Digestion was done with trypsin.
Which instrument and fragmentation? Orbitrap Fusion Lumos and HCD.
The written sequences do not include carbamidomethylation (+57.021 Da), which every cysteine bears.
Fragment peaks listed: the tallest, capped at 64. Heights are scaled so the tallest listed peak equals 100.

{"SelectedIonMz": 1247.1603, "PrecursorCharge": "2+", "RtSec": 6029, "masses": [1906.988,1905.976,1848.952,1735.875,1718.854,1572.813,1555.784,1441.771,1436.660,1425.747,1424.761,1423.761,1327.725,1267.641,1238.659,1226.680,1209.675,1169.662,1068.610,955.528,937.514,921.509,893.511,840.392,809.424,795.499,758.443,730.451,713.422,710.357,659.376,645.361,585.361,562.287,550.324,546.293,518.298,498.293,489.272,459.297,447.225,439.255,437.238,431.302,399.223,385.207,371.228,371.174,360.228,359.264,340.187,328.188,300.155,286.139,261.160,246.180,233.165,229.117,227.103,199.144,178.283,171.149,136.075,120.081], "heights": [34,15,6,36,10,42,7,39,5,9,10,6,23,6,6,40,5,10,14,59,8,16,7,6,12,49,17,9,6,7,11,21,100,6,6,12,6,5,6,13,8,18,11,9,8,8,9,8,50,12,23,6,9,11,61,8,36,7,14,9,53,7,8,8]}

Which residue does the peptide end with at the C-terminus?
K, lysine.

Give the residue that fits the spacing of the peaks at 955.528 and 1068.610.
A residue mass of 113.084, that of leucine or isoleucine (L/I), matches the observed gap of 113.082.

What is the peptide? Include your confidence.
FIVVEGLYMNTGTICPLPELVK
Chance of being right: 99%

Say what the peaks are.
| m/z | ion |
|---|---|
| 246.180 | y2 |
| 359.264 | y3 |
| 585.361 | y5 |
| 795.499 | y7 |
| 955.528 | y8 |
| 1068.610 | y9 |
| 1169.662 | y10 |
| 1226.680 | y11 |
| 1327.725 | y12 |
| 1441.771 | y13 |
| 1572.813 | y14 |
| 1735.875 | y15 |
| 1848.952 | y16 |
| 1905.976 | y17 |
| 261.160 | b2 |
| 360.228 | b3 |
| 459.297 | b4 |
| 645.361 | b6 |
| 758.443 | b7 |
| 921.509 | b8 |
| 1267.641 | b11 |
| 937.514 | y8-H2O |
| 1423.761 | y13-H2O |
| 1555.784 | y14-NH3 |
| 1718.854 | y15-NH3 |
| 233.165 | a2 |
| 431.302 | a4 |
| 730.451 | a7 |
| 893.511 | a8 |
| 171.149 | VV-CO internal |
| 199.144 | VV internal |
| 227.103 | PE internal |
| 229.117 | VE internal |
| 286.139 | VEG internal |
| 300.155 | EGL internal |
| 328.188 | VVE internal |
| 340.187 | LPE internal |
| 371.174 | ICP internal |
| 385.207 | VVEG internal |
| 399.223 | VEGL internal |
| 437.238 | PLPE internal |
| 439.255 | PELV internal |
| 550.324 | PLPEL internal |
| 120.081 | F immonium |
| 136.075 | Y immonium |
| 1424.761 | y13-H2O iso1 |
| 1906.988 | y17 iso1 |